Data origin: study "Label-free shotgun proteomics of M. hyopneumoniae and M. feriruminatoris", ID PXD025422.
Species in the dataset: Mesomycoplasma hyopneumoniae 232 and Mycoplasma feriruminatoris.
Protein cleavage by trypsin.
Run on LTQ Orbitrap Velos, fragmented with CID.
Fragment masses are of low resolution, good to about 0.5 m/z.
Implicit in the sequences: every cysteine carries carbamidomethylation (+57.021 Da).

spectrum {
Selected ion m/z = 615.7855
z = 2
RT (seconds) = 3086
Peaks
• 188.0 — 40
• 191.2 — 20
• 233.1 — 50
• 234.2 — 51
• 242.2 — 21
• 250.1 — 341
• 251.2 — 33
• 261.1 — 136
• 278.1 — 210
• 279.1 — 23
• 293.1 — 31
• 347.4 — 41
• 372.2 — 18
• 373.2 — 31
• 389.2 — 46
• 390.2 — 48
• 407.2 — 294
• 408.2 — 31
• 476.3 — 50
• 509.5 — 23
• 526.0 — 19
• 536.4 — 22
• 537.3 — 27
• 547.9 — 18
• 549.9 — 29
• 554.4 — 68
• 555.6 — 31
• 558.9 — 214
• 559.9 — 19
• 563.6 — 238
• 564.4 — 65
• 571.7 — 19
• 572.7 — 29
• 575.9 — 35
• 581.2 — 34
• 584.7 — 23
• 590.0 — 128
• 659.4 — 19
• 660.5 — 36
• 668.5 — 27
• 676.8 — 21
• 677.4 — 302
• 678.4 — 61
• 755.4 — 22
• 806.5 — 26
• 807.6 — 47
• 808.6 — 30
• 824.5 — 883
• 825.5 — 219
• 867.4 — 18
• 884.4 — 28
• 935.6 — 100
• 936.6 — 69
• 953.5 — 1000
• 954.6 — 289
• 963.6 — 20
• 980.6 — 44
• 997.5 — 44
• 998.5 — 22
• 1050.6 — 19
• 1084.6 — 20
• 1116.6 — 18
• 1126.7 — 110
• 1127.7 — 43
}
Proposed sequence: NYEFNSEISK
Conf.: 0.99
PTMs: none
Precursor error: +0.0 ppm
Intensity explained: 78%
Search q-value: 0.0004
Protein match: Lppt protein (mhp384, Q600S0)
Residues: 307-316
Observed mass: 1229.556 Da
Matched peaks:
y2	234.2
a2	250.1
b2-17	261.1
b2	278.1
y3	347.4
b3-18	389.2
b3-17	390.2
b3	407.2
b3 13C	408.2
y4	476.3
b4-18	536.4
b4-17	537.3
b4	554.4
b4 13C	555.6
y9(2+)	558.9
y6-18	659.4
y6-17	660.5
b5	668.5
y6	677.4
y6 13C	678.4
b6	755.4
y7-18	806.5
y7	824.5
y7 13C	825.5
b7-17	867.4
b7	884.4
y8-18	935.6
y8	953.5
y8 13C	954.6
b8	997.5
b8 13C	998.5
b9	1084.6